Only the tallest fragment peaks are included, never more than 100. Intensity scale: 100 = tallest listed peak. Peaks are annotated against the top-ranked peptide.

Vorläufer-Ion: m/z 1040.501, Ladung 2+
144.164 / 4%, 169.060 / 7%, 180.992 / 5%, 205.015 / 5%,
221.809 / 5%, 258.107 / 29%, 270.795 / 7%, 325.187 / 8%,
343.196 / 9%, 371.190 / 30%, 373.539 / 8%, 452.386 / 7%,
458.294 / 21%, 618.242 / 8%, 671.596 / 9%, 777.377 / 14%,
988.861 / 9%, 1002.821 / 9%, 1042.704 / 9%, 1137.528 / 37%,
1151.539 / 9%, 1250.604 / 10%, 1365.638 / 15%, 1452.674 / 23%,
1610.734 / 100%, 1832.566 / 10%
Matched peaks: b2-H2O (169.060); b3 (258.107); a4 (343.196); b4 (371.190); y7 (777.377); y11 (1137.528); y12 (1250.604); y13 (1365.638); y14 (1452.674); y16 (1610.734)
Top candidate: EGAIVSASDISAAMVAEAEMK
Assignment confidence: 0.90
Mods: none; Formula: C86H146N22O33S2; Calculated monoisotopic mass: 2078.9864 Da; Bonds covered: 8 of 20; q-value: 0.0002

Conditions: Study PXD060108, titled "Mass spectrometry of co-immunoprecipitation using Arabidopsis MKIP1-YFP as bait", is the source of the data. Derived from Arabidopsis thaliana. Experimental condition: strain: Col-0; extract: anti-YFP co-immunoprecipitate. Proteins were proteolysed with trypsin. The instrument used was Q Exactive. Multiply charged fragments may be listed at their singly charged m/z, since the data were charge-deconvoluted.